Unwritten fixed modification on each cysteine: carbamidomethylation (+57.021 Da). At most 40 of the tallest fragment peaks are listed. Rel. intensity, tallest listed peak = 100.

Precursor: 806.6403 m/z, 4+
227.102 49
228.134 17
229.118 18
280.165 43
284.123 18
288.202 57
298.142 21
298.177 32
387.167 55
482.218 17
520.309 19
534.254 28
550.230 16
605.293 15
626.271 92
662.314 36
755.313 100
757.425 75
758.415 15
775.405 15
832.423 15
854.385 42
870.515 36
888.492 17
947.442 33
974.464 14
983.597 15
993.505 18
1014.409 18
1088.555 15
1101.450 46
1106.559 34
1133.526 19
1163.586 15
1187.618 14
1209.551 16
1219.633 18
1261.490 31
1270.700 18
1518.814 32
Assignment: INDGGRPPLEGIVSLPVTFCSCVEGSCFR
How sure: 90%
Lower-ranked matches: -
Modified residues: only the fixed ones
Molecular formula: C138H219N39O44S3
Calculated mass: 3222.5260 Da
Matched intensity: 45%
Cleavages seen: 11 of 28
Protein match: Cadherin-17 (CDH17, Q12864)
Species: Homo sapiens
Stretches of unproven order: I1-N2, D3-G11, V13-L15, P16-F19, G25-S26, C27-R29
Fragment annotation:
ion	m/z
y3	482.218
y5	626.271
y6	755.313
y7	854.385
y8	1014.409
y9	1101.450
y10	1261.490
b2	228.134
b11	1106.559
b12	1219.633
b15	1518.814
b11-H2O	1088.555
int SLP-H2O	280.165
int SLP	298.177

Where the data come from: Organism of origin: Homo sapiens. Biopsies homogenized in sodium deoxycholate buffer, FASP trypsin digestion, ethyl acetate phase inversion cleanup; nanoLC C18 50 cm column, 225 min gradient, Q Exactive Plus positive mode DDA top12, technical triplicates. Proteins were proteolysed with trypsin. Precursor fragmentation: HCD.